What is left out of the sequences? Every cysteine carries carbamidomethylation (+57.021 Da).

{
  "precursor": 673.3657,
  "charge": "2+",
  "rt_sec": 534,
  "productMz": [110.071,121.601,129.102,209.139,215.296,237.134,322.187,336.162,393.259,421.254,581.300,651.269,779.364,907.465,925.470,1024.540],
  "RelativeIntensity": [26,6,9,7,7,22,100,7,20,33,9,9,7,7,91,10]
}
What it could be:
* LAHVPATHEDKK | 0.90
Modified residues: none | Formula: C59H96N18O18 | Theoretical neutral mass: 1344.7150 Da | Precursor error: +1.4 ppm | Cleavages seen: 3 of 11 | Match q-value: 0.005 | Protein: TROVE domain-containing protein (100120795, A0A7M7G5R2) | Protein positions: 191-202
Fragment assignments: 110.071 -> imm H; 129.102 -> y1-H2O; 209.139 -> internal HV-CO; 237.134 -> internal HV; 322.187 -> b3; 393.259 -> a4; 421.254 -> b4; 581.300 -> y10^2; 651.269 -> internal PATHED; 907.465 -> y8-H2O; 925.470 -> y8; 1024.540 -> y9

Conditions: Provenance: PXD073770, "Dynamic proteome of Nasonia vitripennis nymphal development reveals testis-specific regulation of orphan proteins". The sample comes from Nasonia vitripennis. Proteolysis: trypsin. Analysis was carried out on Q Exactive HF.